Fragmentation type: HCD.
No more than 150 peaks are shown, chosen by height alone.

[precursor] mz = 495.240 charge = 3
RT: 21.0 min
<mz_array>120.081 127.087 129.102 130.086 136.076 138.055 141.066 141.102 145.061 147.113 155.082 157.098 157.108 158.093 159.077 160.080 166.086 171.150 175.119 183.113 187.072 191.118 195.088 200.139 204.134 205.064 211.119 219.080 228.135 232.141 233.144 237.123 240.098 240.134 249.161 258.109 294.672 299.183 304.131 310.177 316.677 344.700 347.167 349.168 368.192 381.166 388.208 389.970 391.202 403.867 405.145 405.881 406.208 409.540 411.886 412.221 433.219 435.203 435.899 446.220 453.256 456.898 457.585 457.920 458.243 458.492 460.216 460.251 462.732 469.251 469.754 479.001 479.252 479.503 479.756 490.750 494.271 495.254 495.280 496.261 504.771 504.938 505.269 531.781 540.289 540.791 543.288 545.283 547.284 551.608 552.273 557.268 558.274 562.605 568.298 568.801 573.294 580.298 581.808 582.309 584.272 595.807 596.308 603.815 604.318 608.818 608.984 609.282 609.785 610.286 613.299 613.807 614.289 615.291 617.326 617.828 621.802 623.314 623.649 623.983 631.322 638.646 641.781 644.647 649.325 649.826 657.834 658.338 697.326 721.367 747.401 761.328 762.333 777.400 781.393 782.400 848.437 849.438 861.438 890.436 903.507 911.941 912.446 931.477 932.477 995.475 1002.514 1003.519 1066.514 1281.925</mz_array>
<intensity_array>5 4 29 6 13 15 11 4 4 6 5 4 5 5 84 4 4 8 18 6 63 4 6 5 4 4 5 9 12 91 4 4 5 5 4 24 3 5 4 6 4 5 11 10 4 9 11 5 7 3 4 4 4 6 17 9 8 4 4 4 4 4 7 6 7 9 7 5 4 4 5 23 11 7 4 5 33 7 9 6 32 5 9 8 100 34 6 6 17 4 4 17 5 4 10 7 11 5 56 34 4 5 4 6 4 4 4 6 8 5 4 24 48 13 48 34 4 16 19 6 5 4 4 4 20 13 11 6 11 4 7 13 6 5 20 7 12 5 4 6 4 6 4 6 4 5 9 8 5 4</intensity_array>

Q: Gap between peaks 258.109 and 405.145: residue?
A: Peak-to-peak difference 147.036; matches methionine (M) with oxidation, residue mass 147.035.

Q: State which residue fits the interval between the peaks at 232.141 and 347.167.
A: The spacing of 115.026 matches aspartate (D), whose residue mass is 115.027.

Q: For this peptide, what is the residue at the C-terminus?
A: Arginine [R].

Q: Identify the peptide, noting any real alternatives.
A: DAAM(+15.99)AARPHSIDGR, 99%

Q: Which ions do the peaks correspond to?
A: [(157.11, "y1-H2O"), (158.09, "y1-NH3"), (159.08, "a2"), (160.08, "a2 13C"), (175.12, "y1"), (187.07, "b2"), (219.08, "internal AM(+15.99)"), (232.14, "y2"), (233.14, "y2 13C"), (240.10, "b3-H2O"), (258.11, "b3"), (299.18, "internal AAR"), (347.17, "y3"), (391.20, "y7 2+"), (405.15, "b4"), (409.54, "y11 3+"), (433.22, "y12 3+"), (446.22, "internal M(+15.99)AAR"), (456.90, "y13 3+"), (460.22, "b9-H2O 2+"), (460.25, "y4"), (469.25, "y8 2+"), (469.75, "y8 2+ 13C"), (504.77, "y9 2+"), (505.27, "y9 2+ 13C"), (531.78, "y10-NH3 2+"), (540.29, "y10 2+"), (540.79, "y10 2+ 13C"), (547.28, "y5"), (581.81, "y11-CH4SO 2+"), (582.31, "y11-CH4SO 2+ 13C"), (613.81, "y11 2+"), (617.33, "y12-CH4SO 2+"), (617.83, "y12-CH4SO 2+ 13C"), (649.33, "y12 2+"), (649.83, "y12 2+ 13C"), (781.39, "y7"), (782.40, "y7 13C")]